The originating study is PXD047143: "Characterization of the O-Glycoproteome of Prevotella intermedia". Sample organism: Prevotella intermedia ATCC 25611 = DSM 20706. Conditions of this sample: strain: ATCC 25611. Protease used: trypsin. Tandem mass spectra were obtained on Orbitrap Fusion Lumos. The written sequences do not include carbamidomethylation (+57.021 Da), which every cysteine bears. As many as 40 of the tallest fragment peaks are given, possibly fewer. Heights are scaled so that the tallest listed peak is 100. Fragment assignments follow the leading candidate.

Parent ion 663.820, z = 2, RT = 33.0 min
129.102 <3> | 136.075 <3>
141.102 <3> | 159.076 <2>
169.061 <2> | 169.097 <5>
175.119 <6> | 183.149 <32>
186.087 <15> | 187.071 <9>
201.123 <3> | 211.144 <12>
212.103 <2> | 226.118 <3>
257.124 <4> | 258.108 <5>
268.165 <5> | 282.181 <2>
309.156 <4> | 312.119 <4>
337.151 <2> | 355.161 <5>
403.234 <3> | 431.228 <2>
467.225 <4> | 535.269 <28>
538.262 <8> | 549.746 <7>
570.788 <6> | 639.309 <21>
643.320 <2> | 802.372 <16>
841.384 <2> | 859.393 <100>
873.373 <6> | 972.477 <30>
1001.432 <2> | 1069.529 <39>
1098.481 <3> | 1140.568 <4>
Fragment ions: 175.12 y1+, 467.23 y3+, 538.26 y4+, 639.31 y5+, 802.37 y6+, 859.39 y7+, 972.48 y8+, 1069.53 y9+, 535.27 y9++, 1140.57 y10+, 570.79 y10++, 187.07 b2+, 258.11 b3+, 355.16 b4+, 841.38 y7-H2O+, 169.06 b2-H2O+, 337.15 b4-H2O+, 159.08 a2+, 141.10 int. AP-CO, 169.10 int. AP, 183.15 int. PI-CO, 211.14 int. PI, 268.17 int. PIG, 282.18 int. API, 431.23 int. PIGY, 136.08 imm. Y
Assignment: AN(deam)APIGYTAYER
Certainty: 95%
Other contenders: none in contention
Modifications: deamidation on N2
Chemical formula: C59H87N15O20
Calculated monoisotopic mass: 1325.6252 Da
Matched intensity: 86%
Bonds covered: 9 of 11